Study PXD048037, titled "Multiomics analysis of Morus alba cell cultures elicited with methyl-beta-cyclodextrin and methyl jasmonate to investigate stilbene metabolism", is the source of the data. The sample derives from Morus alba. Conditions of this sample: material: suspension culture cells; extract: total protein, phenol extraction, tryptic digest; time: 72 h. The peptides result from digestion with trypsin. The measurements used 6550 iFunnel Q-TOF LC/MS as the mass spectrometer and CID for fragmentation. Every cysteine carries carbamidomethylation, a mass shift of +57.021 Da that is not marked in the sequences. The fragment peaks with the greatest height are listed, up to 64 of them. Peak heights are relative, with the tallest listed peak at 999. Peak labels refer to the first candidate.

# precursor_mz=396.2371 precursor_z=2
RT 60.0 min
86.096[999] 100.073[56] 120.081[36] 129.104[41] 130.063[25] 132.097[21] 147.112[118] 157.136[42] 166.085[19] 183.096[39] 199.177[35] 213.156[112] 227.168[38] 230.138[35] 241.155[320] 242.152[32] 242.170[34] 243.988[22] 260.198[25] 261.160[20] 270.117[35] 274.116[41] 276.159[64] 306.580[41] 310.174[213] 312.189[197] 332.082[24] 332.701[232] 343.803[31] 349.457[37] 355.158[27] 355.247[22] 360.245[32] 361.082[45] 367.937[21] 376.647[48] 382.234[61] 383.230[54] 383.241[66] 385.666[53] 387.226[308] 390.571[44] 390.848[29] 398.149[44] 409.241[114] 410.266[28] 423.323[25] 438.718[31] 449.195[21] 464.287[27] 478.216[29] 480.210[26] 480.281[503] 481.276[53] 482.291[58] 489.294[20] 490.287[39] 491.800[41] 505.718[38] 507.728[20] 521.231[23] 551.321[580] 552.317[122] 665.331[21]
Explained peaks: 147.112: y_1 +K | 310.174: y_2 +Y | 409.241: y_3 +V | 480.281: y_4 +A | 551.321: y_5 +A | 276.159: y_5^2+ | 332.701: y_6^2+ +L | 241.155: b_2 +(fo)-VL | 312.189: b_3 +A | 383.230: b_4 +A | 482.291: b_5 +V | 464.287: b_5-18 | 100.073: a_1 | 213.156: a_2 | 387.226: precursor-18^2+ | 86.096: immonium L/I
Shortlist:
* (fo)-VLAAVYK (confidence 0.85)
* another sequence or form (confidence 0.15)
Modified residues: formylation on the N-terminus
Molecular formula: C38H62N8O10
Mass error: +1.0 ppm
Intensity explained: 70%
Backbone bonds with an ion: 6 of 6
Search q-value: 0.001
Measured neutral mass: 790.460 Da